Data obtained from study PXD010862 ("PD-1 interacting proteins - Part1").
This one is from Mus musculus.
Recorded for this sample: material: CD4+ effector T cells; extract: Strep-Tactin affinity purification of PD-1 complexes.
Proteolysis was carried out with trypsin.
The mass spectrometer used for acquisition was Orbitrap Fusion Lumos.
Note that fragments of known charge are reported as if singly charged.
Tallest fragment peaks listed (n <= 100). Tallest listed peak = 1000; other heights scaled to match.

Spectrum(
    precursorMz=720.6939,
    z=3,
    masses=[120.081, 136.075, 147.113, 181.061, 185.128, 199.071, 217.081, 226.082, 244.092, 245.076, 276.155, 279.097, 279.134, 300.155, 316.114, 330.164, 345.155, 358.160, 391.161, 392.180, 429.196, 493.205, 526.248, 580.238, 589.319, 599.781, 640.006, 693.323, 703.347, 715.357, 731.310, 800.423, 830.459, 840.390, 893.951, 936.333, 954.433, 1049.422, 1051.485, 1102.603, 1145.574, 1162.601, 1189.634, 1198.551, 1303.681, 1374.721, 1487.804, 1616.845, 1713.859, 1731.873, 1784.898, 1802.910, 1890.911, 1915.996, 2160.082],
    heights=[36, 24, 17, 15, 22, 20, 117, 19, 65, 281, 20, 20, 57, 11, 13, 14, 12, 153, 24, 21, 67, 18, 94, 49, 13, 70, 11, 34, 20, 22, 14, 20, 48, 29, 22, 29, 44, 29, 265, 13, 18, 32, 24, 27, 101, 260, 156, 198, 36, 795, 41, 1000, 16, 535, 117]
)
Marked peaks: y1 (147.113), internal LA (185.128), a2 (217.081), b2 (245.076), y2 (276.155), internal LAD (300.155), internal ADE (316.114), a3 (330.164), b3 (358.160), b4 (429.196), y5 (589.319), y8 (830.459), y11 (1102.603), y12 (1189.634), y13 (1303.681), y14 (1374.721), y15 (1487.804), y16 (1616.845), y17-H2O (1713.859), y17 (1731.873), y18-H2O (1784.898), y18 (1802.910), y19 (1915.996)
Suggested sequence: DELADEIANSSGKGALALEEK
Match probability: 99%
Elemental formula: C90H150N24O37; Theoretical neutral mass: 2159.0594 Da; Bonds covered: 13 of 20; Organism: Mus musculus; Residues whose order the peaks leave open: D1-E2, S11-K13, G14-L16, A17-E19